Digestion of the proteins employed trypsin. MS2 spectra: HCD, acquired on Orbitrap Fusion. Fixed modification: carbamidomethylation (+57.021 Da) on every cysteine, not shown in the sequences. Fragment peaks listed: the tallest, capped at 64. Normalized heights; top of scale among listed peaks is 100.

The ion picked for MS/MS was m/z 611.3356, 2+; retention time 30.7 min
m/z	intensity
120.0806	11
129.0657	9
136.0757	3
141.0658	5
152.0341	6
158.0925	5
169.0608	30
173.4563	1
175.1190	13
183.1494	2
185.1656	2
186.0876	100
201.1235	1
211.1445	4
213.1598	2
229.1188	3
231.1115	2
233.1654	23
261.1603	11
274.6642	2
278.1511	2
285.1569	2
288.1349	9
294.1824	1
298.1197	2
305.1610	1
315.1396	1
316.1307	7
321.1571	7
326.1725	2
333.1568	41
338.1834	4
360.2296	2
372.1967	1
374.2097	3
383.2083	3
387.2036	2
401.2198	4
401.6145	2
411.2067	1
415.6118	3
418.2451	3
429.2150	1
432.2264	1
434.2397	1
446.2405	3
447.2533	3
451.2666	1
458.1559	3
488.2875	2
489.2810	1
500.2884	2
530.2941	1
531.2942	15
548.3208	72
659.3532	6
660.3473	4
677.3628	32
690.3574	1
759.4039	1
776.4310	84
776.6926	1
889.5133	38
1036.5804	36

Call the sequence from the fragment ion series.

Since the precursor at m/z 611.3356 has charge 2+, its neutral mass is 1220.657 Da.

y ladder, starting at 19.018 for water plus a proton, read from the C-terminus:
y1 175.1190: +156.1012 = R
y2 338.1834: +163.0644 = Y
y3 451.2666: +113.0832 = L/I
y4 548.3208: +97.0542 = P
y5 677.3628: +129.0420 = E
y6 776.4310: +99.0682 = V
y7 889.5133: +113.0823 = L/I
y8 1036.5804: +147.0671 = F
Delta (MH+ - last y): 185.08 = a gap consistent with A + N, or G + Q

Reading the b ions from the N-terminus, with a proton (1.007) as the start:
b2 186.0876: +185.0803 = a gap consistent with A + N, or G + Q
b3 333.1568: +147.0692 = F
b4 446.2405: +113.0837 = L/I

The steps fix [185.0803 Da]FLVEPLYR, where a mass stands for residues that they leave open. I and L are not distinguished.

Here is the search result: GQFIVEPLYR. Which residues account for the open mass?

185.0803 Da is GQ, whose residues add up to 185.080.
The whole peptide comes to 1220.655 Da, against 1220.657 measured.

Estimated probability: 99%
Interpreted peaks:
imm. F 120.08
imm. Y 136.08
a2 158.09
b2-NH3 169.06
y1 175.12
int(PL-CO) 183.15
int(IV-CO) 185.17
b2 186.09
int(VE-CO) 201.12
int(PL) 211.14
int(IV) 213.16
int(VE) 229.12
int(FI-CO) 233.17
int(FI) 261.16
a3 305.16
b3-NH3 316.13
y2-NH3 321.16
int(VEP) 326.17
b3 333.16
y2 338.18
int(FIV) 360.23
int(PLY) 374.21
a4 418.25
b4-NH3 429.22
y3-NH3 434.24
b4 446.24
y3 451.27
int(QFIV) 488.29
y4-NH3 531.29
y4 548.32
y5-H2O 659.35
y5 677.36
y6-NH3 759.40
y6 776.43
y7 889.51
y8 1036.58